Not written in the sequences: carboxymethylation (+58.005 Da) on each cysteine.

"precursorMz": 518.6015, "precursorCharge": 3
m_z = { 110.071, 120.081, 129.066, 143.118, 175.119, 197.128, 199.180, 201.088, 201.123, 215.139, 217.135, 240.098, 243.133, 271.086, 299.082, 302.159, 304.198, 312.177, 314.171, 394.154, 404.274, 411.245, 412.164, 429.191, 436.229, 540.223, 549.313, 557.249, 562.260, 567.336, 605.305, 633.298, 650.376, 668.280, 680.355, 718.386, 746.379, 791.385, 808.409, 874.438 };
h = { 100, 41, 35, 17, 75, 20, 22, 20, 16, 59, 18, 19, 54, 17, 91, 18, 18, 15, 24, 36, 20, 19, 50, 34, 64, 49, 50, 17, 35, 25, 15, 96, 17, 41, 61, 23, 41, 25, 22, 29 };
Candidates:
1) RFEEALQMIFNR (99%)
Molecular formula: C69H108N20O19S; Calculated monoisotopic mass: 1552.7820 Da; Matched intensity: 42%; Bond coverage: 7 of 11; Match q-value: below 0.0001; Neutral mass: 1552.783 Da; Order not fixed by the main ion series: R1-E4, F10-N11
Fragment annotation: 633.298 b(5)+, 175.119 y(1)+, 436.229 y(3)+, 680.355 y(5)+, 549.313 y(4)+, 120.081 imm. F, 746.379 b(6)+, 562.260 b(4)+, 874.438 b(7)+, 791.385 y(6)-NH3+, 314.171 int. EAL, 718.386 a(6)+, 808.409 y(6)+, 605.305 a(5)+

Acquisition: Species in the dataset: Callithrix jacchus and Mus musculus. Recorded for this sample: health: normal; time: adult; extract: postsynaptic density fraction. The digestion used trypsin. The measurements used Q Exactive HF-X as the mass spectrometer and HCD for fragmentation.